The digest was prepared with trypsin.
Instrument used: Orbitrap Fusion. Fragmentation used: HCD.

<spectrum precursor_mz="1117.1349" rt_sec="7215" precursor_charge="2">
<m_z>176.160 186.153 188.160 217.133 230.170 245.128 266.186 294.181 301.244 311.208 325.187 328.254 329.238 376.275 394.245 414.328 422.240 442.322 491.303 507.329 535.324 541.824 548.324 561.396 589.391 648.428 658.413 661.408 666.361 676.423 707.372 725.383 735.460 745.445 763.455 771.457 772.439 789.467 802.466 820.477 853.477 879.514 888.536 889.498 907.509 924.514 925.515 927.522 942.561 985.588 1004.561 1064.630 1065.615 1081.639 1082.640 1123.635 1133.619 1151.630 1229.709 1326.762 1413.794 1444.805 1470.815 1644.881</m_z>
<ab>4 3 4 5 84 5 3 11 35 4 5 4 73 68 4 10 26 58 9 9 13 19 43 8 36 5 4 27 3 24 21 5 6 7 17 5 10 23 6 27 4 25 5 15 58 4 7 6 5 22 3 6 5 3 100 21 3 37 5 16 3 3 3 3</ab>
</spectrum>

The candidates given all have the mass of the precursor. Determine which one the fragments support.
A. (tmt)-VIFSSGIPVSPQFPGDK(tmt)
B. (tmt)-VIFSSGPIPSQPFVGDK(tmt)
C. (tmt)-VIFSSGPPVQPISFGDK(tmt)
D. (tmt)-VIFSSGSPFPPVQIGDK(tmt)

The answer is (tmt)-VIFSSGSPFPPVQIGDK(tmt), option D. The b and y ion matches total 12 for A, 12 for B, 12 for C and 24 for D.

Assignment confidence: 0.99
Fragment annotation:
PF-CO internal 217.13
tag ion 230.17
PF internal 245.13
PPV internal 294.18
a1 301.24
PVQ internal 325.19
b1 329.24
y1 376.28
a2 414.33
PPVQ internal 422.24
b2 442.32
y2 491.30
PPVQI internal 535.32
y8(2+) 541.82
y3 548.32
a3 561.40
b3 589.39
a4 648.43
b4-H2O 658.41
y4 661.41
PFPPVQ internal 666.36
b4 676.42
a5 735.46
b5-H2O 745.45
b5 763.46
y5-H2O 771.46
y5-NH3 772.44
y5 789.47
b6-H2O 802.47
b6 820.48
a7 879.51
y6 888.54
b7-H2O 889.50
b7 907.51
y7 985.59
b8 1004.56
y8-H2O 1064.63
y8-NH3 1065.62
y8 1082.64
a9 1123.64
b9-H2O 1133.62
b9 1151.63
y9 1229.71
y10 1326.76
y11 1413.79
b12 1444.81
y12 1470.82
y14 1644.88